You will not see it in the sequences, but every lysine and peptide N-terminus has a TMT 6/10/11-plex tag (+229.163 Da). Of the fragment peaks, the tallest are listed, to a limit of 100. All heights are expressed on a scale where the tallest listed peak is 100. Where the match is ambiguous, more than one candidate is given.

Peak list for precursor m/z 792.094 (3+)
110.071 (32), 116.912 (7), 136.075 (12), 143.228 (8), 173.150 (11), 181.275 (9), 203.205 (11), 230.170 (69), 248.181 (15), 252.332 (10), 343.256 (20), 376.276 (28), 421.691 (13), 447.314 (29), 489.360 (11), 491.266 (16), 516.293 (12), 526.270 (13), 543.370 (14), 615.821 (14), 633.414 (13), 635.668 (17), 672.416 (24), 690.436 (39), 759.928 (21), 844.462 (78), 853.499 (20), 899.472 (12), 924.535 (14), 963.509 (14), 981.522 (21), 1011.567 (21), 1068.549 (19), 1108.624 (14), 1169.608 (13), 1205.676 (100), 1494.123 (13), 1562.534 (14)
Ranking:
1. LSLEGDHSTPPSAYGSVKA: secure
PTMs: only the fixed ones
Elemental formula: C99[13C]8H170N24[15N]2O34
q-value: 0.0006
Precursor neutral mass: 2373.260 Da
Specificity: one end was not made by the enzyme
Order not fixed by the main ion series: S2-L3, G5-D6, S16-V17, K18-A19
Fragment matches: imm. H (110.071), imm. Y (136.075), cleaved tag (230.170), b1 (343.256), y2 (447.314), b7^2+ (491.266), b3 (543.370), y4 (633.414), b4 (672.416), y5 (690.436), b6 (844.462), y6 (853.499), y7 (924.535), b7-H2O (963.509), b7 (981.522), y8 (1011.567), b8 (1068.549), y9 (1108.624), b9 (1169.608), y10 (1205.676)

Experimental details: Organism(s): Canis lupus familiaris. Recorded for this sample: strain: MDCK-II. Peptides were produced with trypsin as the protease. Tandem mass spectra were obtained on Orbitrap Fusion Lumos.